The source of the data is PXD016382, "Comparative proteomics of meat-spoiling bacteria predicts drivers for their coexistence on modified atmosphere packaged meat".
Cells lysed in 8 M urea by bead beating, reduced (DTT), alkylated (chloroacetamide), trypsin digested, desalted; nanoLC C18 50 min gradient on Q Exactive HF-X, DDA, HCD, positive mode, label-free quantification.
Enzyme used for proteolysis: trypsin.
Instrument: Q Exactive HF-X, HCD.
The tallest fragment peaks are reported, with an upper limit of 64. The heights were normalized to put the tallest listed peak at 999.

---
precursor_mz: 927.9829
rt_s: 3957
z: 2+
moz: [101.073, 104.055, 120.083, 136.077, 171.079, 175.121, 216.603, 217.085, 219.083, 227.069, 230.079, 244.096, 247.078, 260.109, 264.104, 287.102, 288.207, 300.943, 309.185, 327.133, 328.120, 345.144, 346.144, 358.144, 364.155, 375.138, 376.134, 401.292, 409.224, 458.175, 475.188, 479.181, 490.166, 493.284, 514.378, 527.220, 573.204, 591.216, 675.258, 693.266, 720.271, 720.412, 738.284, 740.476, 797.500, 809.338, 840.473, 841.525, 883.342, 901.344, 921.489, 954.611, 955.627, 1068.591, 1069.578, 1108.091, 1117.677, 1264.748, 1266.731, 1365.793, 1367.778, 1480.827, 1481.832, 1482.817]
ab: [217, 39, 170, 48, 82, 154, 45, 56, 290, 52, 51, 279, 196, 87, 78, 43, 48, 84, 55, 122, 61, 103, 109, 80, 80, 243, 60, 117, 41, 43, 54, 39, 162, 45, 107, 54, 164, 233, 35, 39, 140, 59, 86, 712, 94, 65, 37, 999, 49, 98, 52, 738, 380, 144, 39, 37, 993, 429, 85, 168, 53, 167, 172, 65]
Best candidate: DMQDTFYITPEILLR (confidence 99%)
Monoisotopic mass: 1853.9233 Da | Mass error: +15.0 ppm | Share of listed intensity explained: 79% | Backbone bonds with an ion: 12 of 14 | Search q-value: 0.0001 | Neutral mass: 1853.951 Da | Residues whose order the peaks leave open: D1-M2, P10-E11
Peak identities: 101.07 -> Imm-Q; 104.06 -> Imm-M; 120.08 -> Imm-F; 136.08 -> Imm-Y; 175.12 -> y1; 217.09 -> internal-DT; 219.08 -> a2; 244.10 -> internal-QD; 247.08 -> b2; 260.11 -> internal-MQ; 288.21 -> y2; 327.13 -> internal-QDT-H2O; 345.14 -> internal-QDT; 346.14 -> internal-DTF-H2O; 364.16 -> internal-DTF; 375.14 -> b3; 401.29 -> y3; 490.17 -> b4; 514.38 -> y4; 527.22 -> internal-DTFY; 573.20 -> b5-H2O; 591.22 -> b5; 720.27 -> b6-H2O; 738.28 -> b6; 740.48 -> y6; 841.53 -> y7; 883.34 -> b7-H2O; 901.34 -> b7; 954.61 -> y8; 1117.68 -> y9; 1264.75 -> y10; 1365.79 -> y11; 1480.83 -> y12; 1481.83 -> y12 iso1